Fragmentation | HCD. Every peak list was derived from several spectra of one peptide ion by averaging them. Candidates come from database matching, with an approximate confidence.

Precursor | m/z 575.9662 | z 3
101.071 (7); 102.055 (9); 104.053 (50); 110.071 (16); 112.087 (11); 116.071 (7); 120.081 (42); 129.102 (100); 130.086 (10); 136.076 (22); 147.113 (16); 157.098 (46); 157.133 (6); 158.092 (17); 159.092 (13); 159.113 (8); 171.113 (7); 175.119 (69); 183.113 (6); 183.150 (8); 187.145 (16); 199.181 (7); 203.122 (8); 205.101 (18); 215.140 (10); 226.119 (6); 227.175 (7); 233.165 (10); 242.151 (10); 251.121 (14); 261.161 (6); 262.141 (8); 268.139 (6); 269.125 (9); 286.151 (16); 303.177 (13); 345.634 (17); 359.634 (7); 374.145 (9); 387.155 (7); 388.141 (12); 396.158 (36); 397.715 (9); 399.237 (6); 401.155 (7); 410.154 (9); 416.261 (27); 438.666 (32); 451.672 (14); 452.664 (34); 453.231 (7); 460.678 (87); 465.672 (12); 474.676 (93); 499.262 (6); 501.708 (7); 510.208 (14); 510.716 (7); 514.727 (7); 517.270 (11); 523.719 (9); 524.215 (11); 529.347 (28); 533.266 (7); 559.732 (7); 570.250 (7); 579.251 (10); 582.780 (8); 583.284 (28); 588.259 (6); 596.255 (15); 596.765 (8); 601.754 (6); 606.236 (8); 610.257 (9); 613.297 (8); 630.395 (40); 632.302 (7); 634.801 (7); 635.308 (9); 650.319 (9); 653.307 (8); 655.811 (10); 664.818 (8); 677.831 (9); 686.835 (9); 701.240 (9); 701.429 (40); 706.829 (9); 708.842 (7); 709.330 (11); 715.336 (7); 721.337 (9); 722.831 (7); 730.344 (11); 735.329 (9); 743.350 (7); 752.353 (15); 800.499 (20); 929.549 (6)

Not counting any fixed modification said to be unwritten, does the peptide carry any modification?
Yep: oxidation on M3.

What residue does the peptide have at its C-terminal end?
R, arginine.

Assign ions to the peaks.
175.119 -> y1 | 303.177 -> y2 | 416.261 -> y3 | 529.347 -> y4 | 630.395 -> y5 | 701.429 -> y6 | 800.499 -> y7 | 929.549 -> y8 | 157.098 -> b2 | 158.092 -> y1-17 | 286.151 -> y2-17 | 399.237 -> y3-17 | 632.302 -> b7-64 | 129.102 -> a2 | 396.158 -> internal-M[Oxidation]FT | 101.071 -> Imm-Q | 102.055 -> Imm-E | 104.053 -> Imm-M | 112.087 -> Imm-R-17 | 120.081 -> Imm-F

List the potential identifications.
{"GVM[Oxidation]FTGSTEVATLLQR": "almost certain"}